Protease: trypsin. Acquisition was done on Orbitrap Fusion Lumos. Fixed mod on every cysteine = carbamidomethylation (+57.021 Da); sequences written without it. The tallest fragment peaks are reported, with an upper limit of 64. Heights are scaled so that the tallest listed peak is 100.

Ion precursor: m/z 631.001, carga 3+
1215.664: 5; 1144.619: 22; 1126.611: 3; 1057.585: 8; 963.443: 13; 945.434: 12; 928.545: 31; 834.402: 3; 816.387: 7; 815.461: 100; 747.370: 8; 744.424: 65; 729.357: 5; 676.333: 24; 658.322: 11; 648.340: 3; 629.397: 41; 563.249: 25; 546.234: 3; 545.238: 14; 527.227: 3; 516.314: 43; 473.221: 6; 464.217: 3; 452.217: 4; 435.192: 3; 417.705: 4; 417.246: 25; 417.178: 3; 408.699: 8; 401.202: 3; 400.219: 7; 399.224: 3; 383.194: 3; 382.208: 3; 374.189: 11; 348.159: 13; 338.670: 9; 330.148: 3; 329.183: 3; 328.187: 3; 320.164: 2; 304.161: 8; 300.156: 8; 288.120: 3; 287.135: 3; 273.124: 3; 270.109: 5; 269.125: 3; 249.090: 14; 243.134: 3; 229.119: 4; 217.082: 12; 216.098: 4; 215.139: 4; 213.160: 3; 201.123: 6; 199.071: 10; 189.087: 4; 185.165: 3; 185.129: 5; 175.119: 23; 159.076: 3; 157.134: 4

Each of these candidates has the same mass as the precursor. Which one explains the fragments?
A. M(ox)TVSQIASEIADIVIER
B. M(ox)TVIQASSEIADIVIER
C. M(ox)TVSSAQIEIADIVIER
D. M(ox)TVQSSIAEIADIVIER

A - M(ox)TVSQIASEIADIVIER. Matching the b and y ions to the spectrum gives 19 for A, 15 for B, 14 for C and 14 for D.

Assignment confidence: 99%
Peak assignments:
mz,ion
157.134,IA-CO internal
159.076,AS internal
175.119,y1
185.129,IA internal
185.165,IV-CO internal
189.087,SE-CO internal
199.071,SE-H2O internal
201.123,TV internal
213.160,IV internal
215.139,EI-CO internal
216.098,SQ internal
217.082,SE internal
229.119,DI internal
243.134,EI internal
249.090,b2
270.109,ASE-H2O internal
287.135,y2-NH3
288.120,ASE internal
300.156,IAD internal
304.161,y2
320.164,a3
328.187,DIV internal
329.183,SQI internal
330.148,b3-H2O
348.159,b3
399.224,ADIV internal
400.219,y3-NH3
401.202,IASE internal
417.178,b4-H2O
417.246,y3
435.192,b4
516.314,y4
545.238,b5-H2O
563.249,b5
629.397,y5
648.340,a6
658.322,b6-H2O
676.333,b6
729.357,b7-H2O
744.424,y6
747.370,b7
815.461,y7
816.387,b8-H2O
834.402,b8
928.545,y8
945.434,b9-H2O
963.443,b9
1057.585,y9
1126.611,y10-H2O
1144.619,y10
1215.664,y11